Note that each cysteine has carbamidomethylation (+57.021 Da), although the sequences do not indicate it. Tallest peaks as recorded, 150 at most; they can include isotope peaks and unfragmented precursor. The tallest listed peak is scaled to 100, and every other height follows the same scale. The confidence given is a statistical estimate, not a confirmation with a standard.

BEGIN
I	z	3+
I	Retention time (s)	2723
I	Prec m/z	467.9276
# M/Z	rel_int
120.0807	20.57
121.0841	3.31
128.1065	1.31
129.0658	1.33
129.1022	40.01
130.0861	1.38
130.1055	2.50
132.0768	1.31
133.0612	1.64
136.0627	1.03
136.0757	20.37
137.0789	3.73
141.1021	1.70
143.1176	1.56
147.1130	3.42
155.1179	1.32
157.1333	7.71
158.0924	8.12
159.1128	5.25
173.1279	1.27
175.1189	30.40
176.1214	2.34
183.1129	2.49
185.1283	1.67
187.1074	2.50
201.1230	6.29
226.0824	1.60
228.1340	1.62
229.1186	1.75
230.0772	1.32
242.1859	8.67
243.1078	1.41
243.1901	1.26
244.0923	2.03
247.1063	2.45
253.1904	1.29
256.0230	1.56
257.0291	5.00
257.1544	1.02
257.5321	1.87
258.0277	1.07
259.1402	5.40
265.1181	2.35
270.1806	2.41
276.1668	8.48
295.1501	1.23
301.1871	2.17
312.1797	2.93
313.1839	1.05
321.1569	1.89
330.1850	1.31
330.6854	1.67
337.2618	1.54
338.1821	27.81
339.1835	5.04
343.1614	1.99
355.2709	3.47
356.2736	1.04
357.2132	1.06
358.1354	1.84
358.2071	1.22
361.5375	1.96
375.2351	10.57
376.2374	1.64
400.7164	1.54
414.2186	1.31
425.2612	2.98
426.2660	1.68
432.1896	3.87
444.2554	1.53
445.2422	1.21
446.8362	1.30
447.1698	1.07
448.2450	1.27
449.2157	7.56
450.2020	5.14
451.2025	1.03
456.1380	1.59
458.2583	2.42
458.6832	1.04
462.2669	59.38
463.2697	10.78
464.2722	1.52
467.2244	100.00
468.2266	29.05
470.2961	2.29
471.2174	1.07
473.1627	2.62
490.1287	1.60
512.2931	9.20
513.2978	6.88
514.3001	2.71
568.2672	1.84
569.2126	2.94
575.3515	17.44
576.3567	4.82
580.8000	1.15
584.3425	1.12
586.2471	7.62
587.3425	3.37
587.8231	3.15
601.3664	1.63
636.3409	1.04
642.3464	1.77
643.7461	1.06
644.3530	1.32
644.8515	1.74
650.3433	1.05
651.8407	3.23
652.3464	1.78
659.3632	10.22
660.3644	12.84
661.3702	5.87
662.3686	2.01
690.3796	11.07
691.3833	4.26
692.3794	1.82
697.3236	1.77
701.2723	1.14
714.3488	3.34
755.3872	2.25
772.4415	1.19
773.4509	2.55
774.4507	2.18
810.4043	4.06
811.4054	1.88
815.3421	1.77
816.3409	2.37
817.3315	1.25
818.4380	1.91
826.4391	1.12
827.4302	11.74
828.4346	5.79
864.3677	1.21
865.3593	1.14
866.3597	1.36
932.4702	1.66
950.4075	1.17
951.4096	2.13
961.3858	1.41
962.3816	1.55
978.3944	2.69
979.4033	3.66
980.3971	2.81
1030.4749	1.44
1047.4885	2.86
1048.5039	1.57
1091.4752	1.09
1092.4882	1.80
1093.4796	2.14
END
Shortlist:
- LKIN(+0.98)NQDISVTR [very likely, 95%]
- LKINN(+0.98)QDISVTR [long shot, 5%]
PTMs: deamidation on N4
Monoisotopic mass: 1400.7623 Da
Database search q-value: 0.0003
Taxon: Dicentrarchus labrax
Neutral mass: 1400.761 Da
Peaks accounted for (top candidate): y(1)-NH3 at 158.09, y(1) at 175.12, y(1) isotope at 176.12, b(2) at 242.19, b(2) isotope at 243.19, y(2)-NH3 at 259.14, y(2) at 276.17, b(3)-H2O at 337.26, internal-IN(+0.98)N at 343.16, b(3) at 355.27, b(3) isotope at 356.27, internal-KIN(+0.98) at 357.21, internal-N(+0.98)NQ at 358.14, y(3)-NH3 at 358.21, y(3) at 375.24, y(3) isotope at 376.24, y(7)-H2O++ at 400.72, b(7)++ at 414.22, y(4)-H2O at 444.26, y(4)-NH3 at 445.24, y(4) at 462.27, y(4) isotope at 463.27, y(4) 2nd isotope at 464.27, b(4) at 470.30, internal-IN(+0.98)NQ at 471.22, internal-N(+0.98)NQD at 473.16, y(5) at 575.35, y(5) isotope at 576.36, y(10)++ at 580.80, b(5) at 584.34, y(11)-NH3++ at 636.34, y(11)++ at 644.85, y(6) at 690.38, y(6) isotope at 691.38, b(7)-NH3 at 810.40, b(7)-NH3 isotope at 811.41, y(7) at 818.44, b(7) at 827.43, b(7) isotope at 828.43, y(8) at 932.47, y(9)-NH3 at 1030.47

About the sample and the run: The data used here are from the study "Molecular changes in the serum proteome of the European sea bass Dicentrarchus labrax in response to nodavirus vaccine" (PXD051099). The analysed material came from Dicentrarchus labrax. Sample details: material: blood serum. Enzyme: trypsin. The mass spectrometer used for acquisition was Orbitrap Exploris 480.